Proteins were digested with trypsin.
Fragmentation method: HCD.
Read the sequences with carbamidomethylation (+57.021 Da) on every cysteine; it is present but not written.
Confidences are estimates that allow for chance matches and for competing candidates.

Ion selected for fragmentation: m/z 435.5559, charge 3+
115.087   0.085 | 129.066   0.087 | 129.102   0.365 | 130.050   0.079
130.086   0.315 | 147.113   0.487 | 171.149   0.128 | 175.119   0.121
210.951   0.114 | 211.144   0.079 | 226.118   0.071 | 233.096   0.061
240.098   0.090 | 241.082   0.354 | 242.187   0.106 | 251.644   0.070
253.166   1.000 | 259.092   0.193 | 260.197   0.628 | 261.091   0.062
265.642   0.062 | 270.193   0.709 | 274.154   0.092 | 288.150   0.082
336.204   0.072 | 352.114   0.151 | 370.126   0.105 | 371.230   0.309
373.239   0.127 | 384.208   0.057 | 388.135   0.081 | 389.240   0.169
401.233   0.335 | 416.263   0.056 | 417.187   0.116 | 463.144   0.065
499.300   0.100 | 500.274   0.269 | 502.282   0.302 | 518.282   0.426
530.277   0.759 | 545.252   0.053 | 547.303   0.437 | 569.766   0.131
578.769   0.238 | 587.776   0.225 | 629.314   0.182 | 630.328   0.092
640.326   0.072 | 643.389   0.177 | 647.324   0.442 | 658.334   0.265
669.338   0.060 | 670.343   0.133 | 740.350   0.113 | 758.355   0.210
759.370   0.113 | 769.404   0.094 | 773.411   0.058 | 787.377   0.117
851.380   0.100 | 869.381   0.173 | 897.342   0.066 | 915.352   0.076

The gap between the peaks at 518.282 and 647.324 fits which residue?
gap=129.042; residue=glutamate (E); residue mass=129.043

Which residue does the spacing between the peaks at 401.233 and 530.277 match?
For a gap of 129.044, the match is glutamate (E), with residue mass 129.043.

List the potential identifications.
LRMEQEEELK
Probability: 99%
Other possibilities: none

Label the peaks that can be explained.
ion	m/z
y1	147.11
y2	260.20
y3	389.24
y4	518.28
y5	647.32
b2	270.19
b3	401.23
b4	530.28
b4 2+	265.64
b5	658.33
b6	787.38
y1-H2O	129.10
y1-NH3	130.09
y2-H2O	242.19
y3-H2O	371.23
y4-H2O	500.27
y5-H2O	629.31
y6-NH3	758.36
y9-NH3 2+	587.78
b2-NH3	253.17
b3-NH3	384.21
b5-H2O	640.33
a3	373.24
a4	502.28
int ME-CO	233.10
int EE-H2O	241.08
int EE	259.09
int ME	261.09
int RM	288.15
int EEE-H2O	370.13
int EEE	388.14
int RMEQ	545.25

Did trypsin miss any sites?
Yes; the enzyme missed 1, after R2.

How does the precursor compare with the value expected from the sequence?
The calculated m/z comes out at 435.5553, for an error of +1.3 ppm.

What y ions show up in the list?
y1, y2, y3, y4 and y5.